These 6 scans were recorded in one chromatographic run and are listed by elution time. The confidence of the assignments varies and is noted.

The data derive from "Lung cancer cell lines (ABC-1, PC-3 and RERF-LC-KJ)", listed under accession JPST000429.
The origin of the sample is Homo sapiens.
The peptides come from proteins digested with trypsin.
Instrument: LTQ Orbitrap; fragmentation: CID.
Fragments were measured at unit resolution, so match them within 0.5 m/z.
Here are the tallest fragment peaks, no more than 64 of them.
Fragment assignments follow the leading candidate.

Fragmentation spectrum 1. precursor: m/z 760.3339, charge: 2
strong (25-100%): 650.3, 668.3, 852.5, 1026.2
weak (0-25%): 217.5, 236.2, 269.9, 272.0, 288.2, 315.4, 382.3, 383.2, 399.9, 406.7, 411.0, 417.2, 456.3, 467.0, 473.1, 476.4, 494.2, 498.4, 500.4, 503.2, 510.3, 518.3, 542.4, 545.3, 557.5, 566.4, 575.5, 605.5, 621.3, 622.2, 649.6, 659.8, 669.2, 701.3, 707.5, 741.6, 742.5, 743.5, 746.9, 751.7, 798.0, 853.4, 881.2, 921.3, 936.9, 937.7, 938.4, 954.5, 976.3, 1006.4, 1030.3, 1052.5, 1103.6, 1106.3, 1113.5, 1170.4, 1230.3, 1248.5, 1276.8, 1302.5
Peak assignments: 272.0 y2 +PR; 852.5 y7; 1113.5 y9 +SC[+71.0371]; 557.5 y9++; 1170.4 y10 +G; 659.8 y11++ +F; 494.2 b5; 668.3 b6 +C[+71.0371]; 1248.5 b11; 382.3 y3-H2O; 476.4 b5-H2O; 650.3 b6-H2O or y11-H2O++; 669.2 b6 isotope; 853.4 y7 isotope
Candidate: SDFGSC[+71.0371]PPEEQPR
Chance of being right: 90%
Taxon: Homo sapiens

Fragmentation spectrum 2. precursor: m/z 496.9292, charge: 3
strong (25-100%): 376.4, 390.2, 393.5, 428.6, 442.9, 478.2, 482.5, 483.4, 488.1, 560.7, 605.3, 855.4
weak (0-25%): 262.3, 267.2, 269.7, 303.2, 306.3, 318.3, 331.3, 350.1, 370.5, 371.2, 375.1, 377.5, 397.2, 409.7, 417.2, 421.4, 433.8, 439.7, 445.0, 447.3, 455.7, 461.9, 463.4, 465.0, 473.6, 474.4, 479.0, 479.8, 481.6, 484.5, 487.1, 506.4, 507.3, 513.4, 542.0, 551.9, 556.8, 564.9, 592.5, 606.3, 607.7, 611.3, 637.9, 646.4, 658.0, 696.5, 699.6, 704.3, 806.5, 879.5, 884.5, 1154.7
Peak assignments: 262.3 y2 +DK; 506.4 y4 +ED; 605.3 y5 +V; 303.2 y5++; 704.3 y6 +V; 439.7 y7++ +C[+71.0371]; 560.7 y9++ +IQ; 483.4 b4; 611.3 b5 +Q; 306.3 b5++; 393.5 b6++ +C[+71.0371]; 884.5 b7 +V; 442.9 b7++; 556.8 b9++ +VE; 606.3 y5 isotope
Candidate: KLQIQC[+71.0371]VVEDDK
Chance of being right: 90%

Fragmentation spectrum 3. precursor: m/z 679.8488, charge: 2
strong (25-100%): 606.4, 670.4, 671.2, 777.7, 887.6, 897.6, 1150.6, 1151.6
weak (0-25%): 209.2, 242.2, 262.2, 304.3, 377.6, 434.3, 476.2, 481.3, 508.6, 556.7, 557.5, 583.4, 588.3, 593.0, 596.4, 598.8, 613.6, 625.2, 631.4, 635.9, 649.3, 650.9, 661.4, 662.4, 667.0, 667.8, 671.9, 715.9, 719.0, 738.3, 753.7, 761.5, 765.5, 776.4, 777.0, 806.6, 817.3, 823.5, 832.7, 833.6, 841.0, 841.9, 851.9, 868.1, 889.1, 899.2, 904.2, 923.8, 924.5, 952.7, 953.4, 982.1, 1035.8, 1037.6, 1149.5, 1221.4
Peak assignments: 242.2 b2 +IK; 1037.6 b8; 593.0 b9++ +F; 304.3 y2-H2O; 671.2 precursor-H2O++
Candidate: IKEVQYEM[+15.9949]FR
Chance of being right: 70%

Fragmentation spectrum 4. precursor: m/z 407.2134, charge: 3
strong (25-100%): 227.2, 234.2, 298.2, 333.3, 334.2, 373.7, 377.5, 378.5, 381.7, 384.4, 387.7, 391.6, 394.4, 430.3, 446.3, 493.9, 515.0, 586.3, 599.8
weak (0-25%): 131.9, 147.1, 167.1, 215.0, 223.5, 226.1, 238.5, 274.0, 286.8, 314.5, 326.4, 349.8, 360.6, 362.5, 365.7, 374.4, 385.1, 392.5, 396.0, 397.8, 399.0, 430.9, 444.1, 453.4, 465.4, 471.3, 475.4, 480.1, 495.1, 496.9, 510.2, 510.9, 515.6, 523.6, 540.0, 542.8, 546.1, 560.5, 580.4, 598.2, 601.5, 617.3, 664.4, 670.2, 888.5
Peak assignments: 147.1 y1 +K; 234.2 y2 +S; 333.3 y3 +V; 167.1 y3++; 446.3 y4 +L; 384.4 y6++ +FC[+71.0371]; 510.2 y8++ +HD; 378.5 y9+++ +I; 227.2 b4++; 387.7 b6++ +FC[+71.0371]; 444.1 b7++ +L; 493.9 b8++ +V
Candidate: SIHDFC[+71.0371]LVSK
Chance of being right: 90%
Taxon: Homo sapiens

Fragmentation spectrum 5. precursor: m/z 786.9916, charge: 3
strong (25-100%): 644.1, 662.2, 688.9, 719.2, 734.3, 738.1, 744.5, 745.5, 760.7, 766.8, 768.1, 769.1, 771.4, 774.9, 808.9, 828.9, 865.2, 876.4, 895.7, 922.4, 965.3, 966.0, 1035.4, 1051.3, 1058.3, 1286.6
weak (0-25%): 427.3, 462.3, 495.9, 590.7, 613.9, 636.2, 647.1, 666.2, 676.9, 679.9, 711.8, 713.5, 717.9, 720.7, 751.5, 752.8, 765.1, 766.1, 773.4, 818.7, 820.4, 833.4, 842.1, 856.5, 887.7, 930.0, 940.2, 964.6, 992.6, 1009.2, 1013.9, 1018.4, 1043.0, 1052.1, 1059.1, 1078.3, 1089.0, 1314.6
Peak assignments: 1035.4 y9; 922.4 y15++; 1051.3 y17++ +EE; 1013.9 b16++; 1078.3 b17++ +E; 647.1 y11++ or y6
Candidate: EQEEM[+15.9949]M[+15.9949]QEQEEKMGEQEGK
Chance of being right: 85%
Calculated monoisotopic mass: 2357.9298 Da
Order not shown by the fragments: E1-Q2, M5-E10, E11-Q16, G18-K19

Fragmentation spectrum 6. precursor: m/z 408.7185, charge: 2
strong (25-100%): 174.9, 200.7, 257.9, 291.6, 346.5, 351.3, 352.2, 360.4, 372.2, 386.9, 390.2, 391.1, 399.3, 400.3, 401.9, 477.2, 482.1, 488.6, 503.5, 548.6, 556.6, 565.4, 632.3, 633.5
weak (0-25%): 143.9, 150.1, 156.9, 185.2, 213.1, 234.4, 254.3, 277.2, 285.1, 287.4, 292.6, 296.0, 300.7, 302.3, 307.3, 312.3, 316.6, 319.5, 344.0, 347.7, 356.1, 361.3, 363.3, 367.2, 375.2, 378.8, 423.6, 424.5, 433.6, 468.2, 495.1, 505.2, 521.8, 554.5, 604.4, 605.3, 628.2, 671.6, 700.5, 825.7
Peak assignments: nothing assigned
Candidate: none found